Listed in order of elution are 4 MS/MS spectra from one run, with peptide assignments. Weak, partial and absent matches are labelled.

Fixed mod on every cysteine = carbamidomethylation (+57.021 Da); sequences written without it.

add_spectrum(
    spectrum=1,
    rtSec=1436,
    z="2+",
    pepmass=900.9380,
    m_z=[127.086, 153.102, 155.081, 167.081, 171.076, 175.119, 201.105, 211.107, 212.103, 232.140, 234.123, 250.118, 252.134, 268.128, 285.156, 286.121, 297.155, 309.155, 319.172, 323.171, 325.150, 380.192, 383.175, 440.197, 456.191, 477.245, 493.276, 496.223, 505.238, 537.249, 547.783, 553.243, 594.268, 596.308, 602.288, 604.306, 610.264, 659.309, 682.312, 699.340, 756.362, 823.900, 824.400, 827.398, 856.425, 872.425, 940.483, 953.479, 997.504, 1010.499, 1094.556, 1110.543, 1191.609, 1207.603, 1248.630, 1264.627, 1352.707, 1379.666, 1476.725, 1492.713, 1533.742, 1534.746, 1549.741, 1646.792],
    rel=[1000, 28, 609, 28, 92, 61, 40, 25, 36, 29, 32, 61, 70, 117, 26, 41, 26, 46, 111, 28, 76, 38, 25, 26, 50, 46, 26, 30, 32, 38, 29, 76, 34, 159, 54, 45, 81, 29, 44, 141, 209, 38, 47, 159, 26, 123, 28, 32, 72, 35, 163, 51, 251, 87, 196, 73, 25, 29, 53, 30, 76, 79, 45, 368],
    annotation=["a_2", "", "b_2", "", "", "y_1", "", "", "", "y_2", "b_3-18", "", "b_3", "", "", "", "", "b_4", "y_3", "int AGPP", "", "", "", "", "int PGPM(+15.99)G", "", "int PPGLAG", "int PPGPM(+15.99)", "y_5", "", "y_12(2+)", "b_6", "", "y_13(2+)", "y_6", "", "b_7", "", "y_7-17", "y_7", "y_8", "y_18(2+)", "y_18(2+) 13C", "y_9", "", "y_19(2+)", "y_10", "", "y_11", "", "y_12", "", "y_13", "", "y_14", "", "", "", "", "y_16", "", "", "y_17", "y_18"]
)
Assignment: GPPGPM(+15.99)GPPGLAGPPGESGR - 65%; else GPP(+15.99)GPMGPPGLAGPPGESGR - 35%
Source protein: Collagen alpha-1(I) chain (COL1A1, P02452)

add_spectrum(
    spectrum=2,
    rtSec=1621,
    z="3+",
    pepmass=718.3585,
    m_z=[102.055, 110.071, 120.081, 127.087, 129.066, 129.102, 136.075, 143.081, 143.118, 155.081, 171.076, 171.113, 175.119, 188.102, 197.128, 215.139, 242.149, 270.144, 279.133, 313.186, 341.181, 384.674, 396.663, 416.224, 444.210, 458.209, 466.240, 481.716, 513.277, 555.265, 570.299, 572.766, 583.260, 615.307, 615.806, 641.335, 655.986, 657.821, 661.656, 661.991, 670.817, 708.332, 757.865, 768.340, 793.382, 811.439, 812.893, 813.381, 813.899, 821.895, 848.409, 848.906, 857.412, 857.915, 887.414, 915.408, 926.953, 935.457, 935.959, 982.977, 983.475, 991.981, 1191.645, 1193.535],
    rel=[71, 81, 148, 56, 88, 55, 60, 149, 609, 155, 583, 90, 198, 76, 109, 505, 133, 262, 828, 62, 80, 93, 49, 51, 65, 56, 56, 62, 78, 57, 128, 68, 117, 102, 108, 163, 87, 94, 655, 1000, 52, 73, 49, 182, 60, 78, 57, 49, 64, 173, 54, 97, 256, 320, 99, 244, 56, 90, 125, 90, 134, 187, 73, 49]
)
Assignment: no peptide assigned

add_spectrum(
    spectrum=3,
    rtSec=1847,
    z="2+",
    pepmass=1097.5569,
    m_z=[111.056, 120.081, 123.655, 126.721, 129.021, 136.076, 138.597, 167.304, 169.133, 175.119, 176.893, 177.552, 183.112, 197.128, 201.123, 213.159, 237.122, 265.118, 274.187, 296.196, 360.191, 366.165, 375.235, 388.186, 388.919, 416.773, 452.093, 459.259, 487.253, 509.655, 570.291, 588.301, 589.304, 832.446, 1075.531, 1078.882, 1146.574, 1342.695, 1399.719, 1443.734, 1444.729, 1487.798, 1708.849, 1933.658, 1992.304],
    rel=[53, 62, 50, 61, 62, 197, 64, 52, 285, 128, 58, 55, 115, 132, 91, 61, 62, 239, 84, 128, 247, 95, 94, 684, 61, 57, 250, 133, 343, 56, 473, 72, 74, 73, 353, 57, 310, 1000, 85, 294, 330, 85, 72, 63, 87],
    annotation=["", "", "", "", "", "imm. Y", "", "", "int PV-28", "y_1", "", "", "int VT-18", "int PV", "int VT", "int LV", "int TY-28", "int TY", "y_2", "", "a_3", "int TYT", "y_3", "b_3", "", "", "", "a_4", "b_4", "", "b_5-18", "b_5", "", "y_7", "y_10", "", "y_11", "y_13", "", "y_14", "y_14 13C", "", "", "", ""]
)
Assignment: (-17.03)-QYLVTYTPVAGGETQEVTVR - 99%
Modified residues: cyclisation to pyroglutamate on the N-terminus
Chemical formula: C98H152N24O33
Source protein: Collagen alpha-1(XII) chain (COL12A1, Q99715)

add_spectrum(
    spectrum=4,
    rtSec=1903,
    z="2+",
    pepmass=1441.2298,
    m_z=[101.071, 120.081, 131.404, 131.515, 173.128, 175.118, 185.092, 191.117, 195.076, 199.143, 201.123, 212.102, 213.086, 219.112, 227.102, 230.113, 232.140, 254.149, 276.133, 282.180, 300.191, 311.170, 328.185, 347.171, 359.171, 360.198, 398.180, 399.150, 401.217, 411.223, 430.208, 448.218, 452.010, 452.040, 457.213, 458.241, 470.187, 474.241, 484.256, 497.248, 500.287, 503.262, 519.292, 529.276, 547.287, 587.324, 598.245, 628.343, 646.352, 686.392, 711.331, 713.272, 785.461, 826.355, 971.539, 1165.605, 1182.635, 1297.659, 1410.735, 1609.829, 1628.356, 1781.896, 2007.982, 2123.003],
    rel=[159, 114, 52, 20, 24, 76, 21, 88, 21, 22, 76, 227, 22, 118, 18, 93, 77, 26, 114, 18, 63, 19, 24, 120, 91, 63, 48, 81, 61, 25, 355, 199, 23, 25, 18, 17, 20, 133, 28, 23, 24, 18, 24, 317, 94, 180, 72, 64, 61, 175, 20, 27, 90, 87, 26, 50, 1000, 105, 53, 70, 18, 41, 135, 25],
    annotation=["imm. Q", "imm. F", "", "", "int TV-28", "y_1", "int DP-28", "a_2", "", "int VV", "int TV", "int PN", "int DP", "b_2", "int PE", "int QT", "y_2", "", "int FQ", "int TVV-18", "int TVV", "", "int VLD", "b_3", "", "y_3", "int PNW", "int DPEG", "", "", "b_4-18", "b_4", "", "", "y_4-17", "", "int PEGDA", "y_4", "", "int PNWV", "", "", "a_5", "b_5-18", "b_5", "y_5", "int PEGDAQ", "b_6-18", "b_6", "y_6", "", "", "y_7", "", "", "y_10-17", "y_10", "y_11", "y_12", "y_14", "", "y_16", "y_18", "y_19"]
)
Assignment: AFQTVVLDPEGDAQIDPNWVVLNQGR - 99%
Modified residues: none
Chemical formula: C128H197N35O41
Source protein: Cartilage oligomeric matrix protein (COMP, P49747)

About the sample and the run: Sample: Homo sapiens. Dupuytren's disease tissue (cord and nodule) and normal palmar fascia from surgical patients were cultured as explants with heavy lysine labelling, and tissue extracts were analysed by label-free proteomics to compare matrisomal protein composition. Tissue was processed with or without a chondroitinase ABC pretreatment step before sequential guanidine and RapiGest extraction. Experimental condition: material: normal palmar fascia explant tissue; clinical group: normal (carpal tunnel surgery control). Digestion enzyme: trypsin. These spectra were measured on Q Exactive.